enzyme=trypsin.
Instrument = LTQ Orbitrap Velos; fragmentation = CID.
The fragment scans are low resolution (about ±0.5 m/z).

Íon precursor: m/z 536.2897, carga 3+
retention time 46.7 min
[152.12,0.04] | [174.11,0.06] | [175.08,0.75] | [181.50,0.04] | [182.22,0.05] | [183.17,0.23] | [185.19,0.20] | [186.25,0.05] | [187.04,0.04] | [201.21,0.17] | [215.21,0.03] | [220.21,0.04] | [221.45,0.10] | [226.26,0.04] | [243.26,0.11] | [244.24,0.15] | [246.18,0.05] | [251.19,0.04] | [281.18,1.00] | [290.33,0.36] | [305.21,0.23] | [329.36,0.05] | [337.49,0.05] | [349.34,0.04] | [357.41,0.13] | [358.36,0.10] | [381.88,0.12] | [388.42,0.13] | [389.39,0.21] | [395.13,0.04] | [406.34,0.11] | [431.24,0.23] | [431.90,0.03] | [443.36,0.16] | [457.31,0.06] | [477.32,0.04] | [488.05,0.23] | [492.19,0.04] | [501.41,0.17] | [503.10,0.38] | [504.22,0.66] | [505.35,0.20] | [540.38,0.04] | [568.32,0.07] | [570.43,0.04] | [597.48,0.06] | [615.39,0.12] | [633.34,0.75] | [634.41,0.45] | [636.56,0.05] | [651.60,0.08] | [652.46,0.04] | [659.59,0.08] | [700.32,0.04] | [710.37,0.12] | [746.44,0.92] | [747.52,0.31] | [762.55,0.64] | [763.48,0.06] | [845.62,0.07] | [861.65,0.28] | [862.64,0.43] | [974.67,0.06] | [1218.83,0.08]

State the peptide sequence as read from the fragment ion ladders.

Charge 3+ and m/z 536.2897 put the neutral mass of the precursor at 1605.847 Da.

Beginning at water plus a proton (19.018), read the y ions from the C-terminus:
y1 175.08: +156.06 = R
y2 290.33: +115.25 = D
y3 389.39: +99.06 = V
y4 504.22: +114.83 = D
y5 633.34: +129.12 = E
y6 746.44: +113.10 = L/I
y7 845.62: +99.18 = V
Interval from the last y ion to the full peptide (MH+): 761.23 = an open gap

b ions, from the N-terminus, starting at a proton (1.007):
b1 406.34: +405.33 = T with the terminal +304.21
b(n) 762.55: +356.21 = an open gap
b(n) 861.65: +99.10 = V
b(n) 974.67: +113.02 = L/I
b(n) 1218.83: +244.16 = tentatively D + E, or F + P, or L/I + M, or M(+15.99) + P, order unknown
Gap from the last b ion to MH+ - H2O: 370.01 = an open gap

Together the steps give [iTRAQ8plex]-T[gap 356.21]VLEDVDR, with each open stretch written as its mass. L stands for leucine or isoleucine, which have the same mass.

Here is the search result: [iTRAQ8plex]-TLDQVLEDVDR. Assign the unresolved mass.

Gap 356.21 -> LDQ (356.170)
Its calculated mass is 1605.852 Da, and the precursor gives 1605.847.

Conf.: confident, 99%
Ions assigned:
175.08,y(1)
290.33,y(2)
389.39,y(3)
504.22,y(4)
633.34,y(5)
746.44,y(6)
845.62,y(7)
406.34,b(1)
762.55,b(4)
381.88,b(4)^2+
861.65,b(5)
431.24,b(5)^2+
974.67,b(6)
488.05,b(6)^2+
1218.83,b(8)
659.59,b(9)^2+
615.39,y(5)-H2O
501.41,b(2)-H2O
505.35,y(4) M+1
747.52,y(6) M+1
763.48,b(4) M+1